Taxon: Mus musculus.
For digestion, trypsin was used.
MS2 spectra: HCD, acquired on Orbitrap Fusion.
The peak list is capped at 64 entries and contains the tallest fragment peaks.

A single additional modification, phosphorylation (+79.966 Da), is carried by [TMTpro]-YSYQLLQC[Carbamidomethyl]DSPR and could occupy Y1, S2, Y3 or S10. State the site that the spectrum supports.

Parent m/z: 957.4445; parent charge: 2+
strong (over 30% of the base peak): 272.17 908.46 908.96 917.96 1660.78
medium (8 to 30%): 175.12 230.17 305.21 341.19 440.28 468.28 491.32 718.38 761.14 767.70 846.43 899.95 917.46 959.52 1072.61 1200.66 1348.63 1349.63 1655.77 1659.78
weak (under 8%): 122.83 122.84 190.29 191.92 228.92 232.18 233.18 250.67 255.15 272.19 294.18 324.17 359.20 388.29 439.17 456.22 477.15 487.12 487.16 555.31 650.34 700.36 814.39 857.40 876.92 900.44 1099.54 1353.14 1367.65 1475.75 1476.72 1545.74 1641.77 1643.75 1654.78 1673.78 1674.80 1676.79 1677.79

The assignment to S10 agrees with b_4 at 846.43, b_5 at 959.52 and b_6 at 1072.61, while the assignment to Y3 does not. The fragment evidence, b_4 at 846.43, b_5 at 959.52 and b_6 at 1072.61, agrees with S10 but not with S2. Fits S10, not Y1: b_1 at 468.28, b_4 at 846.43 and b_5 at 959.52. [TMTpro]-YSYQLLQC[Carbamidomethyl]DS[Phospho]PR, with S10 as the site.

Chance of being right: 99%
Peak assignments:
175.12 → y_1
255.15 → y_2-NH3
272.17 → y_2
305.21 → intact tag
341.19 → y_3-H3PO4
439.17 → y_3
440.28 → a_1
456.22 → y_4-H3PO4
468.28 → b_1
555.31 → b_2
700.36 → b_3-H2O
718.38 → b_3
846.43 → b_4
857.40 → y_7-H3PO4
908.46 → precursor-H3PO4++
908.96 → precursor-H3PO4++ isotope
959.52 → b_5
1072.61 → b_6
1200.66 → b_7
1348.63 → y_11-H3PO4
1349.63 → y_11-H3PO4 isotope
1641.77 → b_11-H3PO4